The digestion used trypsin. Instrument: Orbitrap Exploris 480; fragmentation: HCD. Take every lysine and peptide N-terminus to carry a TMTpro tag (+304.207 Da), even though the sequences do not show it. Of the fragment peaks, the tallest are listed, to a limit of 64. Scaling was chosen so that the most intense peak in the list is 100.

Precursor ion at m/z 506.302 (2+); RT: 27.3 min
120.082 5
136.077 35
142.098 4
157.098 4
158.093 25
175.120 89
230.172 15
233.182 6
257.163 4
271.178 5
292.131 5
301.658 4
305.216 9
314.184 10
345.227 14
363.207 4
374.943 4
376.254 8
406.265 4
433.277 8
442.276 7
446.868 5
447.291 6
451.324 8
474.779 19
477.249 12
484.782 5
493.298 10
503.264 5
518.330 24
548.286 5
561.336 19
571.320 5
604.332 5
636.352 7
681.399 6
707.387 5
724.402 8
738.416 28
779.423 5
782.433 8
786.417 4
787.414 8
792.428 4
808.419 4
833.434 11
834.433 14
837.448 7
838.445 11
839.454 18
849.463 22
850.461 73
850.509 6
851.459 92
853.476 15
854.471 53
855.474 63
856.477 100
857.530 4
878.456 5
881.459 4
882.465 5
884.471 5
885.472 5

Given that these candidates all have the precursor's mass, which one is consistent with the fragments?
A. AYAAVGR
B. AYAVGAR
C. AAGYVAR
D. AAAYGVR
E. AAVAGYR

Candidate D.

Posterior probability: 98%
Annotation:
* 175.120 = y1+
* 636.352 = y6+
* 376.254 = b1+
* 447.291 = b2+
* 518.330 = b3+
* 681.399 = b4+
* 738.416 = b5+
* 158.093 = y1-NH3+
* 257.163 = y2-NH3+
* 314.184 = y3-NH3+
* 477.249 = y4-NH3+
* 548.286 = y5-NH3+
* 292.131 = int(AYG)
* 136.077 = imm(Y)
* 305.216 = whole tag